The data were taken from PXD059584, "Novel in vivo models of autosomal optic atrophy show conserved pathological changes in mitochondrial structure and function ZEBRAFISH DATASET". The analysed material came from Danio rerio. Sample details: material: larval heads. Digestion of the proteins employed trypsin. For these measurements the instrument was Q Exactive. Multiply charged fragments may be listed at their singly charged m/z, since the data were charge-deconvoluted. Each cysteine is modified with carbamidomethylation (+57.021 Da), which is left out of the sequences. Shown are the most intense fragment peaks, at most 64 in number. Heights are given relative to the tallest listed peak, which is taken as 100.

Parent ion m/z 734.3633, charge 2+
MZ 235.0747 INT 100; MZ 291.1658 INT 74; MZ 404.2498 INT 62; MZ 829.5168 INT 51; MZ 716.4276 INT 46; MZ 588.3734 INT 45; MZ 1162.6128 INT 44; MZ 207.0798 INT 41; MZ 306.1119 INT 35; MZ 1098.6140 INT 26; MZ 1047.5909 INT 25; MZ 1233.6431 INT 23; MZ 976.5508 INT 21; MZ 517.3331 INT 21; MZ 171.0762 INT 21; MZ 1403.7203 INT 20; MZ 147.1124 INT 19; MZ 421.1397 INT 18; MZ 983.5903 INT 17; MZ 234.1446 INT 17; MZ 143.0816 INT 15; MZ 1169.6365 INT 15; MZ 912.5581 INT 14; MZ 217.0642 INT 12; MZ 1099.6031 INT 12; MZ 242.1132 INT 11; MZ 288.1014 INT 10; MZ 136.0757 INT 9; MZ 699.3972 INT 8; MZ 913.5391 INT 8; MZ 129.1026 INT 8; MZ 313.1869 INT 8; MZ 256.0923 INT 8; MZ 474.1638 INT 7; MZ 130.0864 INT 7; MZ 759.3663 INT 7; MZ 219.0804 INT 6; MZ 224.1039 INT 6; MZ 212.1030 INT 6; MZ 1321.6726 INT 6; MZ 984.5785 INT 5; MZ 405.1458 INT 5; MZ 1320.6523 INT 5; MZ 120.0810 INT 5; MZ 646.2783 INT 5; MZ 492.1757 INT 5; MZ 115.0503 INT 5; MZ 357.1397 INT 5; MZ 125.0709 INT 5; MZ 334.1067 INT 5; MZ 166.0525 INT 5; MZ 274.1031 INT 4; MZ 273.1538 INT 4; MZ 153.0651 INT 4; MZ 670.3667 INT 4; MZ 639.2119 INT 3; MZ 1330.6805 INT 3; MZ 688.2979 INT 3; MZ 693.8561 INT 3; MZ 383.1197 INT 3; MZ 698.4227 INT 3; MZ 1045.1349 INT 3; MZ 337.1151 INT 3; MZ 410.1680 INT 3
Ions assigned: 147.1124 y1, 234.1446 y2, 291.1658 y3, 404.2498 y4, 517.3331 y5, 588.3734 y6, 716.4276 y7, 829.5168 y8, 976.5508 y9, 1047.5909 y10, 1162.6128 y11, 1233.6431 y12, 235.0747 b2, 306.1119 b3, 421.1397 b4, 492.1757 b5, 639.2119 b6, 129.1026 y1-18, 130.0864 y1-17, 273.1538 y3-18, 698.4227 y7-18, 699.3972 y7-17, 983.5903 y10-64, 1098.6140 y11-64, 171.0762 b2-64, 217.0642 b2-18, 242.1132 b3-64, 288.1014 b3-18, 357.1397 b4-64, 474.1638 b5-18, 688.2979 b7-64, 207.0798 a2, 219.0804 internal-AM(+15.99), 256.0923 internal-SAD-18, 274.1031 internal-SAD, 313.1869 internal-LQA, 334.1067 internal-DAM(+15.99), 405.1458 internal-ADAM(+15.99)
Peptide call: M(+15.99)SADAM(+15.99)LQALLGSK
Probability correct: 99%
Modified residues: oxidation on M1 and oxidation on M6; Formula: C60H106N16O22S2; Monoisotopic mass: 1466.7109 Da; Backbone bonds with an ion: 12 of 13; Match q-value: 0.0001; Measured neutral mass: 1466.712 Da; Residues whose order the peaks leave open: M1-S2